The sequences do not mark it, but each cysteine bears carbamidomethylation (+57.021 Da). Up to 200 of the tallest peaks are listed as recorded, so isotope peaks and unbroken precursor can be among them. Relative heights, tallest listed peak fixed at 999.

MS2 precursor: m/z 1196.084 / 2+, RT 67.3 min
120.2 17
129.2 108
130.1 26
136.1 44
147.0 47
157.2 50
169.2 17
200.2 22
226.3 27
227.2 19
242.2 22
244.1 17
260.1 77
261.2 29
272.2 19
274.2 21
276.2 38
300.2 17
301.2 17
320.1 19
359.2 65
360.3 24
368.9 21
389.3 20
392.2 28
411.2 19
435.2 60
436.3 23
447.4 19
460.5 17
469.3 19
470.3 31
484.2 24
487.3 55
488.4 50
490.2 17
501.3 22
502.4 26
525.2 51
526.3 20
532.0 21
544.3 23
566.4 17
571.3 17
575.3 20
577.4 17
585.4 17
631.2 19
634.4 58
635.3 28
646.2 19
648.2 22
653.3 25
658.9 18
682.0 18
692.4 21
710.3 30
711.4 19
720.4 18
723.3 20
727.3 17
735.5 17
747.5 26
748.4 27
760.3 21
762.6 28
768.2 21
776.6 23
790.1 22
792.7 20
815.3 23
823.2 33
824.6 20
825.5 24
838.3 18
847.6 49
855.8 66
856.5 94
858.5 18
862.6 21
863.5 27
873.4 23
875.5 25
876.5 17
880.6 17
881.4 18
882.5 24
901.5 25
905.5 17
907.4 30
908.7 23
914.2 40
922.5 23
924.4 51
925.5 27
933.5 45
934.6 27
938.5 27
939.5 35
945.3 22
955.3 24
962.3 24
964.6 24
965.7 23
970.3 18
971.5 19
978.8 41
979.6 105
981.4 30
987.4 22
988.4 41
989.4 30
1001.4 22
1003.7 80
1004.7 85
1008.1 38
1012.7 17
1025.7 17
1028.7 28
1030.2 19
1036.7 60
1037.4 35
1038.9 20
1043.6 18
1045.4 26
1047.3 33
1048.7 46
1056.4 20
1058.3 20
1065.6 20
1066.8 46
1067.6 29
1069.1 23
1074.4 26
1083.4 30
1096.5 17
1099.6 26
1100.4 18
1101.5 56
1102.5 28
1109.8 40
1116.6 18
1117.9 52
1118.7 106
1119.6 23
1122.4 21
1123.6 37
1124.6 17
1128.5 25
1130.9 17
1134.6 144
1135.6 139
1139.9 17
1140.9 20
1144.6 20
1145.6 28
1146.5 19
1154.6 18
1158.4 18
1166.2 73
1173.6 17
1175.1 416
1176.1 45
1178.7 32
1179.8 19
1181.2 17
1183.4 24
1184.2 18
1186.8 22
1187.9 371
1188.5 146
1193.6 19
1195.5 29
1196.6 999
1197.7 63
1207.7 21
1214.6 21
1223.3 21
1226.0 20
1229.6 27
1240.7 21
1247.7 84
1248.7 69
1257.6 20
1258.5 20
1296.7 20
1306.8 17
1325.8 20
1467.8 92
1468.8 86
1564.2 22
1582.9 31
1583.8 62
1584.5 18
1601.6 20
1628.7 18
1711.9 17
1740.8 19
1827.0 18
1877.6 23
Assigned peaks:
147.0	y1
260.1	y2
359.2	y3
487.3	y4
634.4	y5
747.5	y6
876.5	y7
933.5	y8
1134.6	y10
1247.7	y11
1467.8	y13
1582.9	y14
855.8	y15++
1036.7	y18++
157.2	b1
320.1	b2
435.2	b3
924.4	b7
981.4	b8
1257.6	b10
242.2	y2-H2O
858.5	y7-H2O
1229.6	y11-H2O
907.4	b7-NH3
1740.8	b15-NH3
653.3	a5
129.2	a1 or y1-H2O
1187.9	prec-NH3++
136.1	Y immonium
436.3	b3 isotope
635.3	y5 isotope
925.5	b7 isotope
934.6	y8 isotope
1248.7	y11 isotope
1258.5	b10 isotope
1468.8	y13 isotope
Peptide: (+43.01)-IYDMDKDGYISNGELFQVLK 0.90
Elemental formula: C107H163N25O35S | Theoretical neutral mass: 2390.1464 Da | Backbone bonds with an ion: 17 of 19

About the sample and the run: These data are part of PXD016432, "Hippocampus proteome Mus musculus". Species of origin: Mus musculus. The digesting enzyme was trypsin. Acquisition details: instrument Orbitrap Fusion ETD, fragmentation HCD. Fragments were measured at unit resolution, so match them within 0.5 m/z.